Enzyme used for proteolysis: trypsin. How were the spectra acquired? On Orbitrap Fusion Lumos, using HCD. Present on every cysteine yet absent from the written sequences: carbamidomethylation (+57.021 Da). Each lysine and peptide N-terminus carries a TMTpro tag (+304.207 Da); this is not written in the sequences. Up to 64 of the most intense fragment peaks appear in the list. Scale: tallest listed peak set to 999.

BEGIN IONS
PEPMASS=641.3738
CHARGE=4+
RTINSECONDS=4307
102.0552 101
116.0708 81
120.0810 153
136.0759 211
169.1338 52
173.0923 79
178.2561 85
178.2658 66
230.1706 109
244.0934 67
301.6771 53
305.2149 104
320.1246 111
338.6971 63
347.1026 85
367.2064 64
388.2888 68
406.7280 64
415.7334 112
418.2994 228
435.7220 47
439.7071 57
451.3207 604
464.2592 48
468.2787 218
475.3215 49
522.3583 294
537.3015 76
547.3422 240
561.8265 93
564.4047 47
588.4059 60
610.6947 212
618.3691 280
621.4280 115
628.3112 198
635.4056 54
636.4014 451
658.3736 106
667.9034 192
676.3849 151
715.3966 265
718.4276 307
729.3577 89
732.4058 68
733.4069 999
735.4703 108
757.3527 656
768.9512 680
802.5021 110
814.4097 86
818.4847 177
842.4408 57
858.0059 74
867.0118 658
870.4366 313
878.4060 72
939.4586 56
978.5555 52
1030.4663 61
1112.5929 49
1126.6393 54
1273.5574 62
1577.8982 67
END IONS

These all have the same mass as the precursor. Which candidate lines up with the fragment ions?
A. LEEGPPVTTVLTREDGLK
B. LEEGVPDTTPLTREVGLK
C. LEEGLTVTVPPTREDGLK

A, that is, LEEGPPVTTVLTREDGLK. Count the b and y ions that match: 15 for A, 8 for B and 9 for C.

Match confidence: secure, 99%
Identified fragments: [(733.4069, "b4"), (768.9512, "y11^2+"), (867.0118, "y13^2+"), (451.3207, "y1"), (718.4276, "y10^2+"), (618.3691, "y8^2+"), (715.3966, "b4-H2O"), (547.3422, "b2"), (418.2994, "b1"), (610.6947, "y14^3+"), (667.9034, "y9^2+"), (818.4847, "y12^2+"), (676.3849, "b3"), (621.4280, "y3"), (658.3736, "b3-H2O"), (305.2149, "whole tag"), (102.0552, "E immonium"), (561.8265, "y7^2+"), (858.0059, "y13-H2O^2+"), (564.4047, "y2")]
Probable co-eluting peptide: YCELCADGYFGDAVNAK (4+, m/z 641.07): y2 522.3583, b2 628.3112, y3 636.4014, y4 735.4703, b3 757.3527, b4 870.4366, y7 978.5555, b5 1030.4663, b8 1273.5574